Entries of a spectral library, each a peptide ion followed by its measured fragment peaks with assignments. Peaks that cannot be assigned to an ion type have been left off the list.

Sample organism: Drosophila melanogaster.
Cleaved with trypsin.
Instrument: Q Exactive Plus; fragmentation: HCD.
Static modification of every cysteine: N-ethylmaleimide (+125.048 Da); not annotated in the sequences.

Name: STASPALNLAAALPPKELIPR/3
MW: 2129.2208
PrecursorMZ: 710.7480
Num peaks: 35
159.077 92 int. AS
161.092 173 a2
169.097 110 int. PA
171.077 374 b2-H2O
175.119 112 y1
189.087 261 b2
242.114 395 b3-H2O
256.130 52 int. ASP
260.124 124 b3
272.172 71 y2
282.182 82 int. PAL
329.146 117 b4-H2O
347.156 163 b4
396.225 114 int. PALN
475.295 247 y8 2+
498.340 54 y4
509.309 101 int. PALNL
580.346 63 int. PALNLA
624.375 63 y18 3+
638.394 137 y12 2+
694.937 54 y13 2+
751.957 116 y14 2+
808.499 165 y15 2+
835.504 76 y7-NH3
844.017 109 y16 2+
852.530 100 y7
892.544 683 y17 2+
936.060 168 y18 2+
949.583 999 y8
971.579 127 y19 2+
1062.667 175 y9
1133.705 174 y10
1204.742 204 y11
1275.780 193 y12
1388.868 62 y13
Reliability: 99%